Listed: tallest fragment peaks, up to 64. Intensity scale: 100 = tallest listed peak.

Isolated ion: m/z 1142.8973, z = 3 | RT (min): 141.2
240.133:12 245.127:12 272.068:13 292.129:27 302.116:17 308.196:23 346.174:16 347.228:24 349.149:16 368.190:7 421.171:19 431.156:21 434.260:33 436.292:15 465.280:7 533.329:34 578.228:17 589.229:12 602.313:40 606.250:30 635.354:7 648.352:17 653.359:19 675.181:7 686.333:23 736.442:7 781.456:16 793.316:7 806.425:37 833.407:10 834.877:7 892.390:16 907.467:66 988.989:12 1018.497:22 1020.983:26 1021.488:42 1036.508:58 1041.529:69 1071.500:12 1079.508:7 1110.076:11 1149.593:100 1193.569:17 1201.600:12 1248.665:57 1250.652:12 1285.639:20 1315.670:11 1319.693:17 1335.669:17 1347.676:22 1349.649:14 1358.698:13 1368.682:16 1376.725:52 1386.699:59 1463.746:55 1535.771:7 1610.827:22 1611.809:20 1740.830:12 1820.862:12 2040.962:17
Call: GQYQEKPPLPFTPGM[Oxidation]EFSGAVLETGTDVSTVK
Probability correct: 99%
Not ruled out: none
Modifications: oxidation on M15 | Molecular formula: C153H236N36O51S | Matched intensity: 77% | Backbone bonds with an ion: 18 of 31 | Protein match: Quinone oxidoreductase-like protein 2 (Cryzl2, Q3UNZ8) | Species: Mus musculus | Precursor neutral mass: 3425.670 Da | Order not fixed by the main ion series: G1-Y3, Q4-E5, K6-L9, P10-F11, P13-E16, G25-T26, T30-K32
Peaks accounted for: 347.23 y3; 434.26 y4; 533.33 y5; 648.35 y6; 806.43 y8; 907.47 y9; 1036.51 y10; 1149.59 y11; 1248.67 y12; 1319.69 y13; 1376.73 y14; 1463.75 y15; 1610.83 y16; 2040.96 y20; 1020.98 y20++; 1071.50 y21++; 1193.57 y23++; 349.15 b3; 606.25 b5; 1041.53 b9; 1285.64 b11; 1386.70 b12; 1018.50 y10-H2O; 1358.70 y14-H2O; 988.99 y20-CH4SO++; 589.23 b5-NH3; 1368.68 b12-H2O; 245.13 internal PF; 292.13 internal QY; 302.12 internal PGM[Oxidation]; 308.20 internal PPL; 346.17 internal PFT; 421.17 internal YQE; 431.16 internal PGM[Oxidation]E; 436.29 internal KPPL; 578.23 internal PGM[Oxidation]EF; 653.36 internal PPLPFT; 1021.49 y20++ isotope

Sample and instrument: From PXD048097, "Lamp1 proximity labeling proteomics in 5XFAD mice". Species of origin: Mus musculus. Sample details: treatment: proximity labeling with Lamp1 bait. Enzyme used for proteolysis: trypsin. Instrument = Q Exactive; fragmentation = HCD.